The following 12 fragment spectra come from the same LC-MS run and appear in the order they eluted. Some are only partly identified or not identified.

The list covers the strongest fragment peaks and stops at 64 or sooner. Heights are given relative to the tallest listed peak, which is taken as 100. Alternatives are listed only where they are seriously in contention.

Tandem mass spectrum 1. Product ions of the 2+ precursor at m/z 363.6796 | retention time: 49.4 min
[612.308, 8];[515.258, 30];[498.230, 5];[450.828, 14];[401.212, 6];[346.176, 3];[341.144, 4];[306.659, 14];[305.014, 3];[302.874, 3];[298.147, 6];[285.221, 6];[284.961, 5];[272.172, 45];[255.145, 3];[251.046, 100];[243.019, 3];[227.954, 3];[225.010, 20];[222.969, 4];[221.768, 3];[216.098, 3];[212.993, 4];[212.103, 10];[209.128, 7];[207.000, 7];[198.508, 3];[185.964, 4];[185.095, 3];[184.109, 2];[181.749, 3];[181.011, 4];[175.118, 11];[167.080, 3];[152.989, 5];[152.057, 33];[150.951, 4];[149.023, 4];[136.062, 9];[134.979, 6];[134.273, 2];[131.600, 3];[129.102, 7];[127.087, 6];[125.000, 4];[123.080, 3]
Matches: {"GGPNEPR": 0.99}
PTMs: none; Cleavage: one end was not made by the enzyme; Residues whose order the peaks leave open: none
Peaks accounted for: y2 at 272.172; y4 at 515.258; y5^2 at 306.659; y1 at 175.118; b3 at 212.103; y5 at 612.308; y3 at 401.212; y5-NH3^2 at 298.147; y4-NH3 at 498.230; int. PNE at 341.144; y2-NH3 at 255.145; a3 at 184.109

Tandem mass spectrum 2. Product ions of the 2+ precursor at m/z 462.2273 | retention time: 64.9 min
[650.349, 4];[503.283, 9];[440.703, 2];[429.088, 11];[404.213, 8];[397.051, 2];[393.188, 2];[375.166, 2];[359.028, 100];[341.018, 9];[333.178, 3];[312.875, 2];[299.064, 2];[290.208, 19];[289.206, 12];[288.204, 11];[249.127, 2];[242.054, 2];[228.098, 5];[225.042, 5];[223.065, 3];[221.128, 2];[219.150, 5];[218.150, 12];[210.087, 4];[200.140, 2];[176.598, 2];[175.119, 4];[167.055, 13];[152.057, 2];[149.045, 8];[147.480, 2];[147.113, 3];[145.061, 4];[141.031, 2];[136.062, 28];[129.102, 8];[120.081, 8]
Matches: {"DGTFVADAK": 0.95}
PTMs: none; Cleavage: one end was not made by the enzyme; Residues whose order the peaks leave open: D1-T3
Peaks accounted for: y2 at 218.150; y5 at 503.283; y1-H2O at 129.102; y4 at 404.213; imm. F at 120.081; a2 at 145.061; y6 at 650.349; y1 at 147.113; y3 at 333.178; y2-H2O at 200.140

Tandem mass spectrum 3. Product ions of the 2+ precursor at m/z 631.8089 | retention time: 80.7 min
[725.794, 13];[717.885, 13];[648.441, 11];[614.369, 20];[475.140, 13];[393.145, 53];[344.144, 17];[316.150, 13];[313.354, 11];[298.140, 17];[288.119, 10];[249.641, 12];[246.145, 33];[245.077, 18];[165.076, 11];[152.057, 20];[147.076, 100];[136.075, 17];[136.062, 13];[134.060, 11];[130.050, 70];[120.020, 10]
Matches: {"EDVVESSATVVQ": 0.75, "anything else": 0.25}
Peaks accounted for: y1 at 147.076; y1-NH3 at 130.050; y2 at 246.145; b2 at 245.077; b3 at 344.144; a3 at 316.150

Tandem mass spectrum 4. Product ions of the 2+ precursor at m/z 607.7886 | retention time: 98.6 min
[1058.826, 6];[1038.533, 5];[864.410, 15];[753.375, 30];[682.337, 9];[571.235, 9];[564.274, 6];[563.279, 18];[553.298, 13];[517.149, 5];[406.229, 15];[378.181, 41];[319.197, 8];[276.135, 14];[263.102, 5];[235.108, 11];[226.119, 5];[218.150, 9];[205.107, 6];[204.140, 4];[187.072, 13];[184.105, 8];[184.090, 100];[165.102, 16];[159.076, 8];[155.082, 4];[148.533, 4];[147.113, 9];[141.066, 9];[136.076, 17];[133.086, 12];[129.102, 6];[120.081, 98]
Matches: {"ADFQAEFSTAK": 0.99}
PTMs: none; Cleavage: one end was not made by the enzyme; Residues whose order the peaks leave open: A1-D2, F3-Q4
Peaks accounted for: imm. F at 120.081; y7 at 753.375; y8-NH3 at 864.410; y4 at 406.229; int. FQ at 276.135; b2 at 187.072; y5 at 553.298; int. FS at 235.108; y1 at 147.113; y2 at 218.150; y6 at 682.337; y3 at 319.197; a2 at 159.076; y1-H2O at 129.102; int. DF at 263.102

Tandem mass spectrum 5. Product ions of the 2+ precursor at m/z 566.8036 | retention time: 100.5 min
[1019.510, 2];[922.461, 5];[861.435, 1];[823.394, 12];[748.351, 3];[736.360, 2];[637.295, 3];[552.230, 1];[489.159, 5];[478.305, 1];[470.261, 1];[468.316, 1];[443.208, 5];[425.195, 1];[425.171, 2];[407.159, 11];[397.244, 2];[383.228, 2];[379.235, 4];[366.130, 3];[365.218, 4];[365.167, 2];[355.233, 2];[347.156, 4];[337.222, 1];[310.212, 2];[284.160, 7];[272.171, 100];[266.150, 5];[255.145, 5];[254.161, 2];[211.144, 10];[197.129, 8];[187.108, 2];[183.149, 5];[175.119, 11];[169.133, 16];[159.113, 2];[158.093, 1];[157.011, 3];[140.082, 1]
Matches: {"IPVSVSYDPR": 0.99}
PTMs: none; Cleavage: one end was not made by the enzyme; Residues whose order the peaks leave open: S6-D8
Peaks accounted for: y2 at 272.171; int. PV-CO at 169.133; y7 at 823.394; y1 at 175.119; b2 at 211.144; int. PV at 197.129; int. PVS at 284.160; a2 at 183.149; y8 at 922.461; y2-NH3 at 255.145; int. PVS-H2O at 266.150; b4-H2O at 379.235; y5 at 637.295; int. SYD at 366.130; y2-H2O at 254.161; b4 at 397.244; b3 at 310.212; y6 at 736.360; int. VS at 187.108; y9 at 1019.510; int. VS-CO at 159.113; int. PVSV at 383.228; b5-H2O at 478.305; int. PVSVS at 470.261; b8 at 861.435; y1-NH3 at 158.093

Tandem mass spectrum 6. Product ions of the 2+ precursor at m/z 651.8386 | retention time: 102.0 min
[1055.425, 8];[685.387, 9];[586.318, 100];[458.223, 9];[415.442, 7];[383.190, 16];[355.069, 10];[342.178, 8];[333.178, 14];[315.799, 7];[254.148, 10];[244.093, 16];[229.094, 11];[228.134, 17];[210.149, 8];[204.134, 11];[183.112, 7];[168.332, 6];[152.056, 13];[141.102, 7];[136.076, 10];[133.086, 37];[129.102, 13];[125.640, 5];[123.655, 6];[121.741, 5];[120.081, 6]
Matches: {"INNEFVPGVEGK": 0.99}
PTMs: none; Cleavage: one end was not made by the enzyme; Residues whose order the peaks leave open: I1-N2, E4-F5, P7-V9, G11-K12
Peaks accounted for: y6 at 586.318; b2 at 228.134; int. NE at 244.093; int. PGVE at 383.190; y3 at 333.178; y1-H2O at 129.102; y2 at 204.134; int. NN at 229.094; int. VPG at 254.148; y7 at 685.387; b3 at 342.178; imm. F at 120.081

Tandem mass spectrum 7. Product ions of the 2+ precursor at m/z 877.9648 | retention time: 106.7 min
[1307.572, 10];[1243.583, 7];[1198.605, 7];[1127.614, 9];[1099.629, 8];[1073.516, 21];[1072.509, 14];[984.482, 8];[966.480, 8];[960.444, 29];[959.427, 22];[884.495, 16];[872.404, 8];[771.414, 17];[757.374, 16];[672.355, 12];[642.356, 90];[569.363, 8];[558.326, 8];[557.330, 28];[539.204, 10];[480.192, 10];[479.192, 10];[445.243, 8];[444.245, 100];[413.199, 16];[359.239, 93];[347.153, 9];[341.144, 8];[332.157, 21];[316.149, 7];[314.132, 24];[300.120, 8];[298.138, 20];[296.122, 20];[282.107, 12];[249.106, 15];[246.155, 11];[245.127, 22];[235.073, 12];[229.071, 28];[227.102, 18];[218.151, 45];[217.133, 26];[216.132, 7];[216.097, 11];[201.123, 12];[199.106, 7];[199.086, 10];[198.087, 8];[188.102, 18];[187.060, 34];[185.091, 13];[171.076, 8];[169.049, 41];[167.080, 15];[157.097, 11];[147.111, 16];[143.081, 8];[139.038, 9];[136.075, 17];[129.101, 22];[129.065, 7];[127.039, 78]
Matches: {"[Formyl]-NTPSEVSKIVDIPEAK": 0.45, "anything else": 0.55}
Peaks accounted for: y4 at 444.245; y2 at 218.151; y5 at 557.330; int. PSE at 314.132; y1-H2O at 129.101; int. PEA at 298.138; int. PSE-H2O at 296.122; y7 at 771.414; int. PSEV at 413.199; y8 at 884.495; y1 at 147.111; y2-NH3 at 201.123; y6 at 672.355; a2 at 216.097; b5-H2O at 539.204; y10 at 1099.629; b9-H2O at 966.480; b9 at 984.482; b3 at 341.144; b11 at 1198.605; int. SEV at 316.149

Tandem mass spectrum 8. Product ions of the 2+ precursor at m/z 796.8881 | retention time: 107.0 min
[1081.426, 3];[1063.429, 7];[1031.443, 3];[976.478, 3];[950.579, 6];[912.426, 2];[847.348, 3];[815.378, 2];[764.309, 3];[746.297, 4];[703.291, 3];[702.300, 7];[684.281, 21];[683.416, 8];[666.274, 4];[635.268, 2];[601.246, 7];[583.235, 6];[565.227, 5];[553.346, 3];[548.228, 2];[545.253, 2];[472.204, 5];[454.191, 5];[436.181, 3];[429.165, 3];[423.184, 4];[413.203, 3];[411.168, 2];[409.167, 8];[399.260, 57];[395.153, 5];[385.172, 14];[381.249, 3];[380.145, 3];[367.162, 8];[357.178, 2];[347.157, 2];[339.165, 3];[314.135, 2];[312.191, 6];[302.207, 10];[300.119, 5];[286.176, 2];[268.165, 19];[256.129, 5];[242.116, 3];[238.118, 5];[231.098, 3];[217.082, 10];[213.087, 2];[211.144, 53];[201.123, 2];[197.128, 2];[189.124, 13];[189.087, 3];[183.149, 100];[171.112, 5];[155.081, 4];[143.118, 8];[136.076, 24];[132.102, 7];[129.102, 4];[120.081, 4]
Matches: {"TDYPGTESETIPIGL": 0.99}
PTMs: none; Cleavage: one end was not made by the enzyme; Residues whose order the peaks leave open: T1-D2, P4-T6, S8-T10
Peaks accounted for: y4 at 399.260; imm. Y at 136.076; int. PIG at 268.165; int. PGTE at 385.172; y2 at 189.124; y3 at 302.207; b2 at 217.082; int. PGTESE at 601.246; y1 at 132.102; b10-H2O at 1063.429; int. TIP at 312.191; y2-H2O at 171.112; int. PGT at 256.129; int. PGTES at 472.204; int. PGT-H2O at 238.118; b7-H2O at 746.297; b10 at 1081.426; a2 at 189.087; y4-H2O at 381.249; b7 at 764.309; b3 at 380.145; b6 at 635.268

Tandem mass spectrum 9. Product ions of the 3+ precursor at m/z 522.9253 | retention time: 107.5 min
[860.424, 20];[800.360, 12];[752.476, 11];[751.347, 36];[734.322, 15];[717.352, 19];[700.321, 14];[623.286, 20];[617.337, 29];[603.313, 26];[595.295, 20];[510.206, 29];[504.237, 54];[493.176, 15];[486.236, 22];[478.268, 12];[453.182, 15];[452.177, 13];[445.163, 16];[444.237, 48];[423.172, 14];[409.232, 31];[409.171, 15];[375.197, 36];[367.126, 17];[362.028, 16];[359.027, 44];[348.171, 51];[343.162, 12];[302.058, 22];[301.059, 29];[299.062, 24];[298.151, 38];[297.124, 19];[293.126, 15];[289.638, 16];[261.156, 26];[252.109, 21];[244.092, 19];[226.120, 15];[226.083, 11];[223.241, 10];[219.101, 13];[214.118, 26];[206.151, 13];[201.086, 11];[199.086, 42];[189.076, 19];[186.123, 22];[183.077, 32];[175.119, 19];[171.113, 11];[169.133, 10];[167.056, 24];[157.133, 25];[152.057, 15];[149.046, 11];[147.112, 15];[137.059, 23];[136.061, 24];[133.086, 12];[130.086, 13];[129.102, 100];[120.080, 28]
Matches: {"SNHNGLAGVNVENNK": 0.99}
PTMs: none; Cleavage: one end was not made by the enzyme; Residues whose order the peaks leave open: S1-N4, A7-G8
Peaks accounted for: y1-H2O at 129.102; y4 at 504.237; b8 at 751.347; y3 at 375.197; b5 at 510.206; y2 at 261.156; y5 at 603.313; y4-H2O at 486.236; a6 at 595.295; b6 at 623.286; y6 at 717.352; y1 at 147.112; b8-NH3 at 734.322; b4 at 453.182; b5-NH3 at 493.176; int. NHNG at 423.172; y6-NH3 at 700.321; y1-NH3 at 130.086; int. NVE at 343.162

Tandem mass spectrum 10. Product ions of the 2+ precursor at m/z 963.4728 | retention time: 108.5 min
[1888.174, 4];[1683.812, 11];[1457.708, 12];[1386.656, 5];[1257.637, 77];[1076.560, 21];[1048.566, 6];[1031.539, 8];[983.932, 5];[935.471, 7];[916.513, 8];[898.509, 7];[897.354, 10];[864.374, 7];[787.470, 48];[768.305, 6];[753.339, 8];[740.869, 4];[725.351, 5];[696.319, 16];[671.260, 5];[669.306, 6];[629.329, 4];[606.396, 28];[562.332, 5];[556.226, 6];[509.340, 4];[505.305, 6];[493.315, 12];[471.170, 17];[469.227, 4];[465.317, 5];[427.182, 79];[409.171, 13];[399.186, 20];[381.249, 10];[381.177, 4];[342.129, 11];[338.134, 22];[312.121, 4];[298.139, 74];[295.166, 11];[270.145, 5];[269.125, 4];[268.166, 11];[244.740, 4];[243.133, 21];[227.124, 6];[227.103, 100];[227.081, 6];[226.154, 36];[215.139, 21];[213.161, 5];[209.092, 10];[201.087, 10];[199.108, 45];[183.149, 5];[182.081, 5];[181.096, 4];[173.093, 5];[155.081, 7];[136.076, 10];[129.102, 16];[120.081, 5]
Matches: {"IEPEAEPEDEPKGPILY": 0.99}
PTMs: none; Cleavage: one end was not made by the enzyme; Residues whose order the peaks leave open: I1-E2, P3-E4, P7-E8, P11-K12, P14-I15
Peaks accounted for: int. EPEA at 427.182; y11 at 1257.637; int. PEA at 298.139; y7 at 787.470; int. PKGPIL at 606.396; b2 at 243.133; a2 at 215.139; int. EPED at 471.170; int. PEDEPK at 696.319; int. PKGPI at 493.315; y13 at 1457.708; int. PED at 342.129; y15 at 1683.812; y2 at 295.166; int. GPI at 268.166; int. GPIL at 381.249; imm. Y at 136.076; y8 at 916.513; y9 at 1031.539; y8-H2O at 898.509; b6 at 669.306; y4 at 505.305; y5 at 562.332; y12 at 1386.656; y1 at 182.081; b4 at 469.227; y11^2 at 629.329

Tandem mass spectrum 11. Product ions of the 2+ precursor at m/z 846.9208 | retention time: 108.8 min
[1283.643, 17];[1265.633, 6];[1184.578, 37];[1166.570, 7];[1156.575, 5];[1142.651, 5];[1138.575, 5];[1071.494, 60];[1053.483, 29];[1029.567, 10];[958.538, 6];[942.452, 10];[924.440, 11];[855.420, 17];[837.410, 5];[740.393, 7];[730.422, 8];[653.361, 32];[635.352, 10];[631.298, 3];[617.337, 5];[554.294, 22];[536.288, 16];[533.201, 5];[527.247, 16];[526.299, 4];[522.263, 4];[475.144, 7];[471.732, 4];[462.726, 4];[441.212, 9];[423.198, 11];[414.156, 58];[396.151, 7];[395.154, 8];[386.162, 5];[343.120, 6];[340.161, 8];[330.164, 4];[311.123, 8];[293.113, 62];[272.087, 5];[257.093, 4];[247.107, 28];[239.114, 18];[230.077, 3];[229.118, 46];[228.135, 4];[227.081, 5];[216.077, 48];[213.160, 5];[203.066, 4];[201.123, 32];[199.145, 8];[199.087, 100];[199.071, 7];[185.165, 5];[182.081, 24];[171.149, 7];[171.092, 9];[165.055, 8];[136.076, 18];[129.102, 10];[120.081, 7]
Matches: {"THTTIVSDSELVVEY": 0.99}
PTMs: none; Cleavage: one end was not made by the enzyme; Residues whose order the peaks leave open: T1-H2
Peaks accounted for: y2-H2O at 293.113; b10 at 1071.494; int. VE at 229.118; b11 at 1184.578; b6 at 653.361; int. VE-CO at 201.123; b10-H2O at 1053.483; y1 at 182.081; b5 at 554.294; imm. Y at 136.076; b2 at 239.114; b8 at 855.420; b12 at 1283.643; b10-H2O^2 at 527.247; b5-H2O at 536.288; b4-H2O at 423.198; b9-H2O at 924.440; b6-H2O at 635.352; b9 at 942.452; b4 at 441.212; int. VV at 199.145; b3 at 340.161; y2 at 311.123; b7 at 740.393; b11-H2O at 1166.570; int. VV-CO at 171.149; b12-H2O at 1265.633; b8-H2O at 837.410; int. IV at 213.160; int. IV-CO at 185.165; int. SD at 203.066; a5 at 526.299; b9^2 at 471.732; b9-H2O^2 at 462.726; int. SEL at 330.164

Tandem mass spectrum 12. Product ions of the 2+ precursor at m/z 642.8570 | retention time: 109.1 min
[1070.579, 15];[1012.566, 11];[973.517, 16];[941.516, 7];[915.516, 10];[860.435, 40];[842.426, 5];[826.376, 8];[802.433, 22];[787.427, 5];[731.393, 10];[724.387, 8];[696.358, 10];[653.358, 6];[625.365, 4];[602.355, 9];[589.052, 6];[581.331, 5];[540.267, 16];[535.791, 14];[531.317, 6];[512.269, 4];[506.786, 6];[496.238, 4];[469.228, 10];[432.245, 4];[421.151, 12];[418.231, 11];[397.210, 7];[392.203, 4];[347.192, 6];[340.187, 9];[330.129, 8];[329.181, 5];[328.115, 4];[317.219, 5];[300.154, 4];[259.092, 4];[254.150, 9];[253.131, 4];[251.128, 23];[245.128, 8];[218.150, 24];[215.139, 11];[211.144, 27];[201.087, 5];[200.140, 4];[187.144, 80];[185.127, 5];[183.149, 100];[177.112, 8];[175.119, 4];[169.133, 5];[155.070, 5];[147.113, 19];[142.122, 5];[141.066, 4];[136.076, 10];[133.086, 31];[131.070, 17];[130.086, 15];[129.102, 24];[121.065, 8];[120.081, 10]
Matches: {"TIPIEEALAEAK": 0.99}
PTMs: none; Cleavage: one end was not made by the enzyme; Residues whose order the peaks leave open: T1-I2
Peaks accounted for: a2 at 187.144; y8 at 860.435; y1-H2O at 129.102; y2 at 218.150; y1 at 147.113; y9 at 973.517; int. PIEEA at 540.267; y1-NH3 at 130.086; y10 at 1070.579; y10^2 at 535.791; y4 at 418.231; b2 at 215.139; int. PIEE at 469.228; y7 at 731.393; int. PIE at 340.187; y6 at 602.355; int. EEA at 330.129; y5 at 531.317; y3 at 347.192; y8-H2O at 842.426; y3-H2O at 329.181; y2-H2O at 200.140

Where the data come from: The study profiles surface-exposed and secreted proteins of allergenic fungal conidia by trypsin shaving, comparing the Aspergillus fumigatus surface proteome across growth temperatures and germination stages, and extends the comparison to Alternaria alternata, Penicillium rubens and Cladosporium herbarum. Live conidia washed in ammonium bicarbonate, shaved with trypsin for 5 min, filtered and dried; secreted proteins purified by C4 SPE and digested. Nano-RSLC C18 reversed-phase, Q Exactive Plus/HF, positive mode, Top10 DDA with HCD. Recorded for this sample: strain: CEA10; material: resting conidia. The proteins underwent trypsin digestion.